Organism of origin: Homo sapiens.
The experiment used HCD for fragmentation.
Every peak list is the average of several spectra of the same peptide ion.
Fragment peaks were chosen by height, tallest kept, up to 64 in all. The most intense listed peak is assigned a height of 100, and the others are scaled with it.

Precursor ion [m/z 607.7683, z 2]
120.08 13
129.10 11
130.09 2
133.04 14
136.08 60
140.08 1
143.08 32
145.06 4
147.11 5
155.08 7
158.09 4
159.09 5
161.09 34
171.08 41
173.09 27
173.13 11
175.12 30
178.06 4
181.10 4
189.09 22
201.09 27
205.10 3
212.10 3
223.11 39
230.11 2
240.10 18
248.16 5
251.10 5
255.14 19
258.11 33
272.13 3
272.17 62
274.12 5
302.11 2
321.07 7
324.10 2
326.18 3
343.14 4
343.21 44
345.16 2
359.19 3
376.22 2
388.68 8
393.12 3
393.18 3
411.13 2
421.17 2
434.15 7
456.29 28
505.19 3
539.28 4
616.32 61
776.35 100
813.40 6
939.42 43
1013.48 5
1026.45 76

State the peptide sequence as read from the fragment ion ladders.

Neutral precursor mass: 1213.522 Da, from m/z 607.7683 at charge 2+.

y series, C-terminal end first, starting from the mass of water plus a proton (19.018):
y1 175.12: +156.10 = R
y2 272.17: +97.05 = P
y3 343.21: +71.04 = A
y4 456.29: +113.08 = L/I
y 616.32: +160.03 = maybe C + G; order not shown
y 776.35: +160.03 = maybe C + G; order not shown
y 939.42: +163.07 = Y
y 1026.45: +87.03 = S
Between the last y ion and the whole peptide (MH+): 188.08 = maybe G + M, or S + T; order not shown

Together the steps give [188.08]SY[160.03][160.03]LAPR, with each open stretch written as its mass. Mass does not tell L from I, so L stands for either.

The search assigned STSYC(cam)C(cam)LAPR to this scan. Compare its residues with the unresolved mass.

The gap of 188.08 is ST, calculated 188.080.
The gap of 160.03 is C(cam), calculated 160.031.
The gap of 160.03 is C(cam), calculated 160.031.
Total: 1213.522 Da calculated, 1213.522 Da from the precursor.

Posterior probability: 99%
Peak identities:
- imm(C(cam)), 133.04
- imm(Y), 136.08
- y1-NH3, 158.09
- a2, 161.09
- b2-H2O, 171.08
- y1, 175.12
- b2, 189.09
- internal-SY-CO, 223.11
- internal-SY, 251.10
- y2-NH3, 255.14
- b3-H2O, 258.11
- y2, 272.17
- internal-C(cam)L, 274.12
- internal-C(cam)C(cam), 321.07
- internal-YC(cam), 324.10
- y3-NH3, 326.18
- y3, 343.21
- internal-C(cam)LA, 345.16
- y6++, 388.68
- internal-SYC(cam)-H2O, 393.12
- internal-SYC(cam), 411.13
- b4-H2O, 421.17
- internal-C(cam)C(cam)L, 434.15
- y4, 456.29
- internal-C(cam)C(cam)LA, 505.19
- y5, 616.32
- y6, 776.35
- y7, 939.42
- y8, 1026.45